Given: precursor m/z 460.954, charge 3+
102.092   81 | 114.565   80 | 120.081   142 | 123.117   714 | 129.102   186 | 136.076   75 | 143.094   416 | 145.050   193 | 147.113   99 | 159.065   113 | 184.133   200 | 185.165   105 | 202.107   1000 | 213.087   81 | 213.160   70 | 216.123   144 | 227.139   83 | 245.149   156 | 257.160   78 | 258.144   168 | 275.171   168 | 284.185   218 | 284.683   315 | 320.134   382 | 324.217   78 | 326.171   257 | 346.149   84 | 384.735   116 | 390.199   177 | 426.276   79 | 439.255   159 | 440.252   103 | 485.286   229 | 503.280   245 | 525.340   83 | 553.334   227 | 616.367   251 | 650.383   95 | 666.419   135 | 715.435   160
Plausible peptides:
#1 KVPDILVIIDQK (prob. 99%)
Calculated mass: 1379.8388 Da; Share of listed intensity explained: 32%; Backbone bonds with an ion: 8 of 11; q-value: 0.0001; Order taken from the database: K1-D4
Fragment ions: 129.102 is y1-H2O | 147.113 is y1 | 257.160 is y2-H2O | 258.144 is y2-NH3 | 275.171 is y2 | 326.171 is internal PDI | 390.199 is y3 | 439.255 is internal PDIL | 440.252 is b4 | 503.280 is y4 | 525.340 is a5 | 553.334 is b5 | 616.367 is y5 | 666.419 is b6 | 715.435 is y6

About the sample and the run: Sample species: Ectocarpus siliculosus. Sample conditions: strain: Ec32; material: histones from isolated nuclei; extract: acid-extracted histones, SDS-PAGE gel band, protease digest. Digested with trypsin. Data were collected with HCD fragmentation on Q Exactive HF-X.